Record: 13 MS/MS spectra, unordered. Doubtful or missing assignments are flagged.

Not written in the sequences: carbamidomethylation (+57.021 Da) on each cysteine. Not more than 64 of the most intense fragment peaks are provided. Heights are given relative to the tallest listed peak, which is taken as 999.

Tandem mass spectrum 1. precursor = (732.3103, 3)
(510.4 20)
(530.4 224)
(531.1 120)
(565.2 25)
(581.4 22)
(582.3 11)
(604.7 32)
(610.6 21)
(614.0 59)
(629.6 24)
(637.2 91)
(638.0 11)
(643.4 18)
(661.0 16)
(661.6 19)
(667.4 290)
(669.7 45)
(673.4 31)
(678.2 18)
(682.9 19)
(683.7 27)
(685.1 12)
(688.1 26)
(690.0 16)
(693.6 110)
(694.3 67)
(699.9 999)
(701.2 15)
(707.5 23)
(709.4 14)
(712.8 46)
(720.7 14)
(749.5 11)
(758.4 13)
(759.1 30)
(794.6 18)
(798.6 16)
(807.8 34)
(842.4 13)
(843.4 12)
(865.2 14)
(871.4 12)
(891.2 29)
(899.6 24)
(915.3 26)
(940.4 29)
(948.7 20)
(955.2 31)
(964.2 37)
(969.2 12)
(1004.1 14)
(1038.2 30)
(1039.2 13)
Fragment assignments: 510.4 = y4 | 581.4 = y5 +A | 530.4 = y9^2+ | 614.0 = y10^2+ +S(+79.97) | 899.6 = y15-H3PO4^2+ | 699.9 = parent-H3PO4^3+
Possible sequences:
1. GIES(+79.97)DEEES(+79.97)PPRKAPTHR, probability 99%

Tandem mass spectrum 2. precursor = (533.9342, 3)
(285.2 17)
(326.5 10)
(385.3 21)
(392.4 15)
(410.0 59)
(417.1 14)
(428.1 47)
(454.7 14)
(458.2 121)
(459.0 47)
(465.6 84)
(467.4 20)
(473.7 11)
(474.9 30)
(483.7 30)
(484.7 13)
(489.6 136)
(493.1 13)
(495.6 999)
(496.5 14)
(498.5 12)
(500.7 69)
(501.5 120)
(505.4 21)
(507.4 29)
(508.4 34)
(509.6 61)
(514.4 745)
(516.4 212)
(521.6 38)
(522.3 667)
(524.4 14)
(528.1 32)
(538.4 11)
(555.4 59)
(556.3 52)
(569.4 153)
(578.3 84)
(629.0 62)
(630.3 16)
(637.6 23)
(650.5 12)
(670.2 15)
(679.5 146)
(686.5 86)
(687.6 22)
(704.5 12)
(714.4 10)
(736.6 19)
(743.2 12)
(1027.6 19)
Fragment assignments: 385.3 = y3 +PLR | 569.4 = y5 +PS | 514.4 = y9^2+ | 578.3 = y10^2+ +K | 629.0 = y11^2+ +T | 679.5 = y12^2+ +T | 516.4 = b9^2+ | 505.4 = y9-H2O^2+ | 428.1 = b4-NH3 | 555.4 = b5-H2O | 507.4 = b9-H2O^2+ | 465.6 = y8^2+ or y9-H3PO4^2+ | 501.5 = parent-H3PO4^3+ | 528.1 = parent-H2O^3+
Possible sequences:
1. QNTTKPPPS(+79.97)PSPLR, probability 98%

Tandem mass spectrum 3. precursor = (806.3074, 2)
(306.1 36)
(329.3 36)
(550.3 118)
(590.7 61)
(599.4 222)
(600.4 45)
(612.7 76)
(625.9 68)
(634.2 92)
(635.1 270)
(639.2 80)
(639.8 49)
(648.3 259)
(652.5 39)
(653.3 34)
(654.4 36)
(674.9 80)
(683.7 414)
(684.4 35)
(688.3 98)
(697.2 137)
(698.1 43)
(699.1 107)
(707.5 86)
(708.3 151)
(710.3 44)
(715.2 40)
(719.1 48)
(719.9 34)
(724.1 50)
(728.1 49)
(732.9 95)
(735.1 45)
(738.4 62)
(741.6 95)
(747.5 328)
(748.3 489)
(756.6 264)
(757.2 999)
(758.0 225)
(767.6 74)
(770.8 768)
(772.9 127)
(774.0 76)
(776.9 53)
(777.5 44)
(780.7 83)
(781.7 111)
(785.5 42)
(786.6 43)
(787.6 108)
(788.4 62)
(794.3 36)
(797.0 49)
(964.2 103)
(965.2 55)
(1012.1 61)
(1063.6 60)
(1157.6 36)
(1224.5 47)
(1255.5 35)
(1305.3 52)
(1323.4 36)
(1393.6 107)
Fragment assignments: 550.3 = y5 | 1255.5 = y10 | 1393.6 = b12 | 697.2 = b12^2+ | 732.9 = b13^2+ +A | 747.5 = y7-H3PO4 | 1157.6 = y10-H3PO4 | 964.2 = b9-H3PO4 | 1224.5 = b11-H3PO4 | 612.7 = b11-H3PO4^2+ | 648.3 = b12-H3PO4^2+ | 683.7 = b13-H3PO4^2+ | 329.3 = a4 | 699.1 = y12^2+ or y6-H2O | 757.2 = parent-H3PO4^2+ | 965.2 = b9-H3PO4 isotope
Possible sequences:
1. VDAASRS(+79.97)QS(+79.97)PYAAE, probability 85%
2. VDAAS(+79.97)RSQS(+79.97)PYAAE, probability 10%
The peaks do not settle the modification site.

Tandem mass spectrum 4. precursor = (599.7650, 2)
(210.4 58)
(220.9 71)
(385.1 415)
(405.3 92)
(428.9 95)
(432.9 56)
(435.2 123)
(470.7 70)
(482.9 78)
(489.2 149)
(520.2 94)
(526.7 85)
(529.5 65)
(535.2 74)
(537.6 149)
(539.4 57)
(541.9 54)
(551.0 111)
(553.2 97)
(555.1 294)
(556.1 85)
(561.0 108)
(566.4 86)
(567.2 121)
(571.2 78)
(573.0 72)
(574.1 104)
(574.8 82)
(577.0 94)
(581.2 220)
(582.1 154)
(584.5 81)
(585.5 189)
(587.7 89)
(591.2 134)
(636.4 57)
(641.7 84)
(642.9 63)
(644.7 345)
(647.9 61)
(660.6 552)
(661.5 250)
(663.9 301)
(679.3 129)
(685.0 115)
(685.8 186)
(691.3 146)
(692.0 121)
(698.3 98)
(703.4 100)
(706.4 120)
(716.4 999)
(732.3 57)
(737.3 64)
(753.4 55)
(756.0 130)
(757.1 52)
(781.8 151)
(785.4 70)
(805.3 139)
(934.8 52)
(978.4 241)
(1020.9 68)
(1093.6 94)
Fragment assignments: 220.9 = y2 +DS | 405.3 = y4 +AI | 520.2 = y5 +D | 716.4 = y7 +PV | 679.3 = b6 | 978.4 = b9 +DAI | 1093.6 = b10 +D | 698.3 = y7-H2O | 385.1 = b4-H3PO4 | 551.0 = parent-H3PO4^2+
Possible sequences:
1. TTS(+79.97)LPVDAIDS, probability 55%
2. TT(+79.97)SLPVDAIDS, probability 20%
3. T(+79.97)TSLPVDAIDS, probability 20%
The peaks do not settle the modification site.

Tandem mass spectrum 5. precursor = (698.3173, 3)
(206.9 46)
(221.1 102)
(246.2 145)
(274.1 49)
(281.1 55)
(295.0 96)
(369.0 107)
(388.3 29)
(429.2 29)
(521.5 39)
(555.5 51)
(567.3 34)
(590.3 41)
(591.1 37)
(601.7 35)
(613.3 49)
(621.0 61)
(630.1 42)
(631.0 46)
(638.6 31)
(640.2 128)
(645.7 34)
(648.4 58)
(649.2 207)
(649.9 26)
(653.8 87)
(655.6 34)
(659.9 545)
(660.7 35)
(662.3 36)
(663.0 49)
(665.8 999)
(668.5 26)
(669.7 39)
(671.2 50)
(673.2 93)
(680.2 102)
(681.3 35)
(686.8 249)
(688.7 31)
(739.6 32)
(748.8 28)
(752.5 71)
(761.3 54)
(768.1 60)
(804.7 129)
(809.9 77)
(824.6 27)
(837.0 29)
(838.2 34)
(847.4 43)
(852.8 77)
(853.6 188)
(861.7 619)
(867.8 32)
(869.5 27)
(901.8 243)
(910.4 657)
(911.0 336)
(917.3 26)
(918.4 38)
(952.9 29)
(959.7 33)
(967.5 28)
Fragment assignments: 869.5 = y7 | 752.5 = y13^2+ | 809.9 = y14^2+ +D | 853.6 = y15^2+ +S | 910.4 = y16^2+ +N | 274.1 = b2 +CI | 388.3 = b3 +N | 590.3 = b5 +SD | 429.2 = y4-H3PO4 | 804.7 = y15-H3PO4^2+ | 861.7 = y16-H3PO4^2+ | 246.2 = a2 | 901.8 = y16-H2O^2+ or y16-NH3^2+ | 665.8 = parent-H3PO4^3+
Possible sequences:
1. CINSDFDTVTATLKGS(+79.97)QR, probability 85%
2. CINSDFDTVTAT(+79.97)LKGSQR, probability 10%
The peaks do not settle the modification site.

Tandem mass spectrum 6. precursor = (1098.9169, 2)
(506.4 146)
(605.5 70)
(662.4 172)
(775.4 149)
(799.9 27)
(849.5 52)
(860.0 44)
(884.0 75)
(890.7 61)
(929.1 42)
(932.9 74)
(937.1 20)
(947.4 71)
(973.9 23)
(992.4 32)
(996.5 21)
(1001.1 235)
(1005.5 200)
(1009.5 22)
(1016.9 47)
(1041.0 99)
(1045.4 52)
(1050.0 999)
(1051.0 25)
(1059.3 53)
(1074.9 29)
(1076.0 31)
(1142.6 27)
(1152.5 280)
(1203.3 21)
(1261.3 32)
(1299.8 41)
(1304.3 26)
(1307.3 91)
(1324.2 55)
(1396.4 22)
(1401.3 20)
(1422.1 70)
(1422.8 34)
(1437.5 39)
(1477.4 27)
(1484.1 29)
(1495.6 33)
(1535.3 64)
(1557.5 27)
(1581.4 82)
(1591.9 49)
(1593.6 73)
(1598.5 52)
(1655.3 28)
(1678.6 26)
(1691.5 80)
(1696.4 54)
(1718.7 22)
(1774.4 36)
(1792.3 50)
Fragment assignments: 506.4 = y4 | 605.5 = y5 +V | 662.4 = y6 +G | 775.4 = y7 +L | 1005.5 = y9 +DD | 1152.5 = y10 +F | 1581.4 = y13 +S(+79.97)DF | 1045.4 = b8 | 1307.3 = b10 +FD | 1535.3 = b12 +DL | 1691.5 = b14 +GV | 1598.5 = y14-H3PO4 | 1678.6 = y14-H2O | 932.9 = y16-H3PO4^2+ | 947.4 = b8-H3PO4 | 1437.5 = b12-H3PO4 | 1593.6 = b14-H3PO4 | 1050.0 = parent-H3PO4^2+
Possible sequences:
1. SFS(+79.97)VDS(+79.97)DFFDDLGVTEEK, probability 85%
2. S(+79.97)FSVDS(+79.97)DFFDDLGVTEEK, probability 15%
The peaks do not settle the modification site.

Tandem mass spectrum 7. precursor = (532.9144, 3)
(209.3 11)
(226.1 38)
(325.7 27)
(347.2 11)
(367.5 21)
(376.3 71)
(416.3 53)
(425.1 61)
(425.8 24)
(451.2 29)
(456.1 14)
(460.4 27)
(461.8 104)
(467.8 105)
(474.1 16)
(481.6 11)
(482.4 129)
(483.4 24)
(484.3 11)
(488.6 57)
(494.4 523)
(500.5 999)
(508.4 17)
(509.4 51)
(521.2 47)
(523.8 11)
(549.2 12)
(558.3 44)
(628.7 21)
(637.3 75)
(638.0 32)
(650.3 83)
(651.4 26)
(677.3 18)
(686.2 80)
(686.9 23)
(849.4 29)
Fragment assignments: 482.4 = y4 | 650.3 = y6 +PA | 325.7 = y6^2+ | 686.2 = y12^2+ | 637.3 = y12-H3PO4^2+ | 451.2 = b4-H3PO4 | 849.4 = b8-H3PO4 | 425.1 = b8-H3PO4^2+ | 509.4 = b10-H3PO4^2+ | 521.2 = a4 | 500.5 = parent-H3PO4^3+ | 483.4 = y4 isotope | 651.4 = y6 isotope
Possible sequences:
1. KPS(+79.97)RGSSS(+79.97)PAPLPR, probability 40%
2. KPSRGS(+79.97)SS(+79.97)PAPLPR, probability 20%
3. KPS(+79.97)RGSS(+79.97)SPAPLPR, probability 10%
4. KPS(+79.97)RGS(+79.97)SSPAPLPR, probability 5%
5. something unlisted, probability 25%
The peaks do not settle the modification site.

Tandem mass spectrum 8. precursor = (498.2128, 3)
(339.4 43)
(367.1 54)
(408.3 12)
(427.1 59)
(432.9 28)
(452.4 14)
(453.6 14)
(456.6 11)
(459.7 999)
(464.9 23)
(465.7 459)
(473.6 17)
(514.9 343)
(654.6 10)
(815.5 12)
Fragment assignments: 339.4 = y5^2+ | 514.9 = y8^2+ +PSS(+79.97) | 367.1 = b4-H3PO4 | 815.5 = b8-H3PO4 | 465.7 = parent-H3PO4^3+
Possible sequences:
1. AIS(+79.97)LPSS(+79.97)PQNYR, probability 65%
2. AIS(+79.97)LPS(+79.97)SPQNYR, probability 20%
The peaks do not settle the modification site.

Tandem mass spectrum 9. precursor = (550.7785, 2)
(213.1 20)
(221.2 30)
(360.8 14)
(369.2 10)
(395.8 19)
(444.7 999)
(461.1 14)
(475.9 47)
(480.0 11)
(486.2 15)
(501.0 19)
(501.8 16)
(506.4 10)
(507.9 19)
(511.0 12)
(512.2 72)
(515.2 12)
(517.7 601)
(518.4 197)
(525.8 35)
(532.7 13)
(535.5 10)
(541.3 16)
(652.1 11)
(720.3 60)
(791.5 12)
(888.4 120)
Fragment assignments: 720.3 = y6 | 888.4 = y8 +PA | 444.7 = y8^2+ | 518.4 = y4-H2O
Possible sequences:
1. VIPAPSPS(+79.97)PR, probability 55%
2. VIPAPS(+79.97)PSPR, probability 30%
The peaks do not settle the modification site.

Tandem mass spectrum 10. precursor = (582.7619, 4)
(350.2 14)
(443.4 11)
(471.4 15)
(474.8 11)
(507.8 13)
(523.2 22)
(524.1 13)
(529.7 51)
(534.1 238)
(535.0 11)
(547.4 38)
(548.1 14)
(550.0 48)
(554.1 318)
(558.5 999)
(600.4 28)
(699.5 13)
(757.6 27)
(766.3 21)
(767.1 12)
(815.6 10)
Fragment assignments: 600.4 = y5 | 554.1 = y14-H2O^3+ | 766.3 = b13-H3PO4^2+ | 558.5 = parent-H3PO4^4+
Possible sequences:
1. HKKQELS(+79.97)DTS(+79.97)EGEVEARPK, probability 60%
2. HKKQELS(+79.97)DT(+79.97)SEGEVEARPK, probability 20%
3. HKKQELSDT(+79.97)S(+79.97)EGEVEARPK, probability 5%
The peaks do not settle the modification site.

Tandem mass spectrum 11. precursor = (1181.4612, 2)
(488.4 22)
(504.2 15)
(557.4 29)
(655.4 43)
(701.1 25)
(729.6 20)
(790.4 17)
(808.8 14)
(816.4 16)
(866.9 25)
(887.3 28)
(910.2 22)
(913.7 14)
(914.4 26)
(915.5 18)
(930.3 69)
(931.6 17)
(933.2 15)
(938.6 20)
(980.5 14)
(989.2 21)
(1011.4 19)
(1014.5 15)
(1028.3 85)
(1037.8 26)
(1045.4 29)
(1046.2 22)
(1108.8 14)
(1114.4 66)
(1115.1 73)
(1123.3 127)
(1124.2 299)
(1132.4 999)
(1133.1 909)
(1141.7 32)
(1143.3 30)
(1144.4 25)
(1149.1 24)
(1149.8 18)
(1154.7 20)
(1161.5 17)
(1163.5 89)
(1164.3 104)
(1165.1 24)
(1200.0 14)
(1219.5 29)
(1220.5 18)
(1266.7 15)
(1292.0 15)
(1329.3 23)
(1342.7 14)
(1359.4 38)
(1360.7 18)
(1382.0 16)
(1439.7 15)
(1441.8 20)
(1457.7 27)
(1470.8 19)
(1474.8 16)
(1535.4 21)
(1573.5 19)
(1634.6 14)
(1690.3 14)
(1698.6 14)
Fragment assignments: 488.4 = y5 | 655.4 = y6 +S(+79.97) | 914.4 = y9 +SGD | 1028.3 = y10 +N | 1143.3 = y11 +D | 1457.7 = y13 +QW | 1219.5 = b10 | 1535.4 = b13 +DNS | 557.4 = y6-H3PO4 | 816.4 = y9-H3PO4 | 930.3 = y10-H3PO4 | 1359.4 = y13-H3PO4 | 1474.8 = y14-H3PO4 | 989.2 = y19-H3PO4^2+ | 701.1 = b6-H2O | 887.3 = b8-H2O | 1132.4 = parent-H3PO4^2+ | 915.5 = y9 isotope | 1144.4 = y11 isotope | 1220.5 = b10 isotope
Possible sequences:
1. (+42.01)-MNGTSWADQWDNSGDS(+79.97)AKGGR, probability 95%

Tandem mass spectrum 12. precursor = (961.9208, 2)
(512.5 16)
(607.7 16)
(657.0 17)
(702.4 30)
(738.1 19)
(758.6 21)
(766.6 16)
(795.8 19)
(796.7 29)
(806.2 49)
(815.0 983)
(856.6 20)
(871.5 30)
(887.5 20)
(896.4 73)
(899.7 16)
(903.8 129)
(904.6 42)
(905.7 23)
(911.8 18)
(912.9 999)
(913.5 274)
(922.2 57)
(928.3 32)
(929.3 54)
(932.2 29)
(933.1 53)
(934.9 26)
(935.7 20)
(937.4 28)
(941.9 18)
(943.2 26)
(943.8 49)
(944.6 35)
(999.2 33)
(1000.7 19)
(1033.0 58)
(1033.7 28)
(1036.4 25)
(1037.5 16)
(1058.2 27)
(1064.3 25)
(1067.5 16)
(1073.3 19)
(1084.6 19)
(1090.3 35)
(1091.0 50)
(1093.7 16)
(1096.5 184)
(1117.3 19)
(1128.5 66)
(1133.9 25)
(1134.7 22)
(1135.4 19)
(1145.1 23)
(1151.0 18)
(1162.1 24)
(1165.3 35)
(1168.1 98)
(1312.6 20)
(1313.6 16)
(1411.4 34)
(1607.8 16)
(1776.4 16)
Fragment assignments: 758.6 = y6 | 887.5 = y7 +E | 702.4 = y12^2+ | 815.0 = y15^2+ +PGA | 1036.4 = b10 | 1165.3 = b11 +E | 1411.4 = b13 +FV | 856.6 = y16-H3PO4^2+ | 1067.5 = b11-H3PO4 | 1313.6 = b13-H3PO4 | 1607.8 = b15-H3PO4 | 912.9 = parent-H3PO4^2+ | 1037.5 = b10 isotope
Possible sequences:
1. (+42.01)-AT(+79.97)PGASSARDEFVYMAK, probability 98%

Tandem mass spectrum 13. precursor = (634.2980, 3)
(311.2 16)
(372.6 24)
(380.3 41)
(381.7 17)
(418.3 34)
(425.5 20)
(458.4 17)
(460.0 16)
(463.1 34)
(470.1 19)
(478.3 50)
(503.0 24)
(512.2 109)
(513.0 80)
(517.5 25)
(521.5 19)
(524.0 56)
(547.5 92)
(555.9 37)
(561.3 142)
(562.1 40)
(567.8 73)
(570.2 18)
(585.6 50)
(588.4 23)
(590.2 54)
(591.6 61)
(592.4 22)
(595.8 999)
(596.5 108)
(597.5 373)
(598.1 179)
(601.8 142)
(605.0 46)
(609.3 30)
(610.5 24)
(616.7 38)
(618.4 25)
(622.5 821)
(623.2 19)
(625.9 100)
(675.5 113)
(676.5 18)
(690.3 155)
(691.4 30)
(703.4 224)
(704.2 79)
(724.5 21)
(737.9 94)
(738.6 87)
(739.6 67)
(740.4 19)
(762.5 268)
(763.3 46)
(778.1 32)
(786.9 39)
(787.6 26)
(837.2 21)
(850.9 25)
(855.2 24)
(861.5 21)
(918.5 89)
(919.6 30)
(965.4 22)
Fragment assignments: 418.3 = y3 +NER | 517.5 = y4 +V | 618.4 = y5 +T | 675.5 = y6 +G | 762.5 = y7 +S | 861.5 = y8 +V | 918.5 = y9 +G | 524.0 = y10^2+ +K | 597.5 = y11^2+ +F | 703.4 = y13^2+ +PD | 786.9 = y14^2+ +S(+79.97) | 737.9 = y14-H3PO4^2+ | 478.3 = b4-H2O | 690.3 = b6-H2O | 561.3 = b10-H2O^2+ | 601.8 = parent-H3PO4^3+ | 676.5 = y6 isotope | 691.4 = b6-H2O isotope | 763.3 = y7 isotope | 919.6 = y9 isotope
Possible sequences:
1. EAKS(+79.97)PDFKGVSGTVNER, probability 99%

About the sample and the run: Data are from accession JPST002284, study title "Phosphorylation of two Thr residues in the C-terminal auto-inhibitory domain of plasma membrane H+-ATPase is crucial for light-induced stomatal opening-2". Species sampled: Arabidopsis thaliana. Guard cell protoplasts, TCA precipitation, urea lysis, reduction/alkylation, Lys-C/trypsin digestion, HAMMOC titania phosphopeptide enrichment, nanoLC C18 (80 min gradient), LTQ-Orbitrap DDA. Cleavage enzyme: trypsin. The instrument used was LTQ Orbitrap. Low-resolution MS/MS; allow 0.5 m/z on fragment masses.